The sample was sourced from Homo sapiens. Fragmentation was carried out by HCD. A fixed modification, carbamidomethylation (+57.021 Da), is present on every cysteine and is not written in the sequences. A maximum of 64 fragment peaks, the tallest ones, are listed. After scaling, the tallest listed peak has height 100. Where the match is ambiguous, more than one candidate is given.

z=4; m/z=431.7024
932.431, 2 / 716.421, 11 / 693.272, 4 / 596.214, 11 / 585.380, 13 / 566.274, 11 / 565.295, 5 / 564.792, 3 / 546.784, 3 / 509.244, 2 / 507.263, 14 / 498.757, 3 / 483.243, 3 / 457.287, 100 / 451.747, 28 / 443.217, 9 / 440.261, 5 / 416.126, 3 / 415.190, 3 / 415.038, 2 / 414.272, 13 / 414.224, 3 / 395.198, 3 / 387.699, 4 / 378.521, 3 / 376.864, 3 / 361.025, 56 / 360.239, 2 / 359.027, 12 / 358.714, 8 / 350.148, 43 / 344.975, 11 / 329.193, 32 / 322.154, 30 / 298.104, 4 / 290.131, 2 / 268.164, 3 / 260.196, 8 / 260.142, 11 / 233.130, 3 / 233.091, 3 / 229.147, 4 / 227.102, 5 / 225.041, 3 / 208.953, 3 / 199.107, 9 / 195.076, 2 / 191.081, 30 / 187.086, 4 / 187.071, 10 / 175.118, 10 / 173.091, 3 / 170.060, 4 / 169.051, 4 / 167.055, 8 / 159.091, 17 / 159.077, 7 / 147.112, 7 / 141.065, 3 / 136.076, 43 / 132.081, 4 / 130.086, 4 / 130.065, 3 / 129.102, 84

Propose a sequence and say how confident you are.
YWMDPEGEMKPGRK (99%)

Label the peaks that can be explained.
y1-H2O+	129.10
y1-NH3+	130.09
imm. Y	136.08
y1+	147.11
internal EG-CO	159.08
imm. W	159.09
internal EG	187.07
internal PE-CO	199.11
internal PE	227.10
y4++	229.15
internal MK	260.14
a2+	322.15
b2+	350.15
y6++	358.71
y3+	360.24
y10+++	376.86
y4-NH3+	440.26
y8++	451.75
y4+	457.29
y9-H2O++	507.26
y10++	564.79
y5+	585.38
b4+	596.21
b5+	693.27
y6+	716.42